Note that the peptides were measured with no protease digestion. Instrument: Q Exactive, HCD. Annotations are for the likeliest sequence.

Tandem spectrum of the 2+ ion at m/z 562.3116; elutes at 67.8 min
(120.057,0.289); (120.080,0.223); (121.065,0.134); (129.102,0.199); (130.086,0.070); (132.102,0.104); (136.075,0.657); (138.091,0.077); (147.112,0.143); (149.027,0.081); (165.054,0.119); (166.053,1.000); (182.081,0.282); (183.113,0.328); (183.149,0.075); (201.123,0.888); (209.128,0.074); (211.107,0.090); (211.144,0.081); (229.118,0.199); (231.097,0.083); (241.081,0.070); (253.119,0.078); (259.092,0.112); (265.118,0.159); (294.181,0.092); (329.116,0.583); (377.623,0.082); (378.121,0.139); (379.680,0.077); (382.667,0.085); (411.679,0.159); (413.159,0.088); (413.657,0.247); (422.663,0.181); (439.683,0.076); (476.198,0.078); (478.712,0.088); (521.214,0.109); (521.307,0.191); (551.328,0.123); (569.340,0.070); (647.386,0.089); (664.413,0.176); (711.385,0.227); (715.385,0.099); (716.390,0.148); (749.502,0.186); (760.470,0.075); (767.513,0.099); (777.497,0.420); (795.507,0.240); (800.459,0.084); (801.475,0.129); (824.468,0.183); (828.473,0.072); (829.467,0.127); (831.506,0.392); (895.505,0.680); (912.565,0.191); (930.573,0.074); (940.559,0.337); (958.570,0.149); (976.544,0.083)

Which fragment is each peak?
166.053 y1, 329.116 y2, 711.385 y5, 824.468 y6, 895.505 y7, 229.118 b2, 569.340 b5, 795.507 b7, 958.570 b8, 265.118 y2-CH4SO, 647.386 y5-CH4SO, 760.470 y6-CH4SO, 831.506 y7-CH4SO, 211.107 b2-H2O, 551.328 b5-H2O, 664.413 b6-H2O, 777.497 b7-H2O, 940.559 b8-H2O, 201.123 a2, 767.513 a7, 930.573 a8, 136.075 imm(Y)

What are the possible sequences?
EVAIRLLYM(ox)
P(correct): 0.99

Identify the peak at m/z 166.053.
The peak at m/z 166.053 belongs to y1, i.e. the last residue (M), charge 1+.

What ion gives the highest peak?
The ion observed at m/z 166.053 is y1. It represents the last residue (M), charge 1+.

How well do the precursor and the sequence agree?
Calculation gives m/z 562.3126, hence an error of -1.8 ppm.

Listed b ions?
b2, b5, b7 and b8.